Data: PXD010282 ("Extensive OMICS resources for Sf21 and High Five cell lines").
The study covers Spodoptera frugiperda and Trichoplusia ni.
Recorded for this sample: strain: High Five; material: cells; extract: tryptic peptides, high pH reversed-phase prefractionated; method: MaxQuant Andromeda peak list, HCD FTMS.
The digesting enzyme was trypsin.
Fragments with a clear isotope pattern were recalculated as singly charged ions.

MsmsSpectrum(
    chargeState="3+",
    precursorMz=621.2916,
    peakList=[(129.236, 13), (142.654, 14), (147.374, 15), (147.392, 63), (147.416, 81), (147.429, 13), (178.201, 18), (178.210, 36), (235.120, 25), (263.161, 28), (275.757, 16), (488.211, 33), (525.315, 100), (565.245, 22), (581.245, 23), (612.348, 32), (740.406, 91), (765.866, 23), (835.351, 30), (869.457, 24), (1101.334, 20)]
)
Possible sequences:
  HPHDFSGGASEGASPGPVR - 0.90
Formula: C79H116N26O27; Calculated mass: 1860.8503 Da; Intensity explained: 54%; Backbone bonds with an ion: 6 of 18; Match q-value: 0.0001; Protein: Forkhead box protein P1 isoform X1 (LOC113495559, A0A7E5VP54); Measured neutral mass: 1860.853 Da
Labelled peaks: 235.120 b2, 263.161 y5 2+, 488.211 b10-H2O 2+, 525.315 y5, 581.245 b12-H2O 2+, 612.348 y6, 740.406 y8, 835.351 b8, 869.457 y9